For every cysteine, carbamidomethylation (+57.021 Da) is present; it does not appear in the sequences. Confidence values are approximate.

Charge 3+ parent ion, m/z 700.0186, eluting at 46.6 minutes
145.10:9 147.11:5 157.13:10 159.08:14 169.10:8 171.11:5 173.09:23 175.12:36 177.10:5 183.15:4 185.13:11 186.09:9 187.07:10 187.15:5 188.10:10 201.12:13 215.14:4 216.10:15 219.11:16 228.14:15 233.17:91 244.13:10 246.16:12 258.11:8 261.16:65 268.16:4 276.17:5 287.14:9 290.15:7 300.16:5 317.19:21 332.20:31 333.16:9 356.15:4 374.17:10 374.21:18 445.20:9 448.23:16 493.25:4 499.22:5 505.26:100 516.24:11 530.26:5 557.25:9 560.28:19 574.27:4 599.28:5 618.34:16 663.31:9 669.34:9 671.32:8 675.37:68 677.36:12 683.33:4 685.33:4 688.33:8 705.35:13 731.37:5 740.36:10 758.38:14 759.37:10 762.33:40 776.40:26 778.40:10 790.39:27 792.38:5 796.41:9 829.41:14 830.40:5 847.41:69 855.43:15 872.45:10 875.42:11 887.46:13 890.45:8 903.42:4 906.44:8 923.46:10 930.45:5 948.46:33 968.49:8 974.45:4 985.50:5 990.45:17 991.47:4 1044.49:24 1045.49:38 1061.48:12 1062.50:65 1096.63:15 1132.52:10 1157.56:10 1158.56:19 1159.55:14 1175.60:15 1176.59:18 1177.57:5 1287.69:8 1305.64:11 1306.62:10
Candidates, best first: {"IFAASTNAFINTGDGLGMAAR": "firm"}
Theoretical neutral mass: 2097.0313 Da
Share of listed intensity explained: 62%
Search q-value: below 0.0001
Precursor neutral mass: 2097.034 Da
Order not shown by the fragments: I1-F2, A4-N7
Fragment matches:
mz,ion
505.26,y5+
233.17,a2+
847.41,y9+
675.37,y7+
261.16,b2+
1062.50,y11+
175.12,y1+
948.46,y10+
332.20,b3+
790.39,y8+
776.40,b8+
1044.49,y11-H2O+
317.19,y3+
1158.56,y12-NH3+
219.11,internal-FA
618.34,y6+
448.23,y4+
216.10,internal-TN
228.14,internal-IN
159.08,internal-AS
758.38,b8-H2O+
829.41,y9-H2O+
705.35,b7+
246.16,y2+
875.42,y18-NH3++
1305.64,y13-NH3+
759.37,b8-NH3+
923.46,b9+
1157.56,y12-H2O+
374.17,internal-ASTN
188.10,internal-TN-CO
186.09,internal-NA
287.14,internal-TNA
333.16,internal-NAF
688.33,b7-NH3+
906.44,b9-NH3+
290.15,internal-FAA
171.11,internal-GL
930.45,y10-H2O+

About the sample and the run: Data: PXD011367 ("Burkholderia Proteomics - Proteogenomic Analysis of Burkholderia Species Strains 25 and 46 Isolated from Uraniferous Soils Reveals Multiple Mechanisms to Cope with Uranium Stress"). The sample was taken from Burkholderia sp. H5.7(2011). Sample details: strain: SRS-46; genome: SAMN08567954; material: cells; treatment: untreated (no uranium); dose: 0 µM uranium; time: 1 day; medium: 4 M medium with 0.04% yeast extract. The peptides come from proteins digested with trypsin. Recorded on Q Exactive.